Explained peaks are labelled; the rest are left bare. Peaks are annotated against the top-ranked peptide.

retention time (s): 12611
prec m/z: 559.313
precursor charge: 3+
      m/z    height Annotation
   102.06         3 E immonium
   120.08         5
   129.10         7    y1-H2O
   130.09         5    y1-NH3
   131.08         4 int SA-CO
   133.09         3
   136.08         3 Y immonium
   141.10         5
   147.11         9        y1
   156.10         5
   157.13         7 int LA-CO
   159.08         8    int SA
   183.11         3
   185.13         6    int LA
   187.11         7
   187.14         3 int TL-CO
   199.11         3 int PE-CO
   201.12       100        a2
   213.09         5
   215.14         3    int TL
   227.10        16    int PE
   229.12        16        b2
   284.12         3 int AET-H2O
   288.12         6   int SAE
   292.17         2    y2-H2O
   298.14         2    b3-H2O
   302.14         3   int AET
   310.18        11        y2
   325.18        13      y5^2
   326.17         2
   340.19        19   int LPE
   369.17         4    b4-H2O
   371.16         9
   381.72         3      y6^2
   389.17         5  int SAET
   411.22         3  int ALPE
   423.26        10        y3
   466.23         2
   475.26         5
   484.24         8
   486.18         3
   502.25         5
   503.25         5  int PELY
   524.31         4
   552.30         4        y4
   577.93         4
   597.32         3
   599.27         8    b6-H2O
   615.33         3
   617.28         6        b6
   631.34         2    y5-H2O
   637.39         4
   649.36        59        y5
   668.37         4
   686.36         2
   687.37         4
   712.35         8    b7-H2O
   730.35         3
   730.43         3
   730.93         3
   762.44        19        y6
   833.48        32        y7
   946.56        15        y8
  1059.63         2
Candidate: DISAETLLALPELYK, firm
Mods: none
Chemical formula: C77H126N16O25
Calculated monoisotopic mass: 1674.9080 Da
Explained intensity: 80%
Bond coverage: 10 of 14
Source protein: Phospholipid-transporting ATPase VB (ATP10B, O94823)
Location: 1168-1182
Residues whose order the peaks leave open: D1-I2, S3-T6

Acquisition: Organism(s): Homo sapiens. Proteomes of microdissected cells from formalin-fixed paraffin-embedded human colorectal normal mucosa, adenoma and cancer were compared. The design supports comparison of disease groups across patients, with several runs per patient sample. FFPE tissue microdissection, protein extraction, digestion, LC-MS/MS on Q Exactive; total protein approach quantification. The enzyme used for digestion was trypsin. The peptide ions were fragmented by HCD.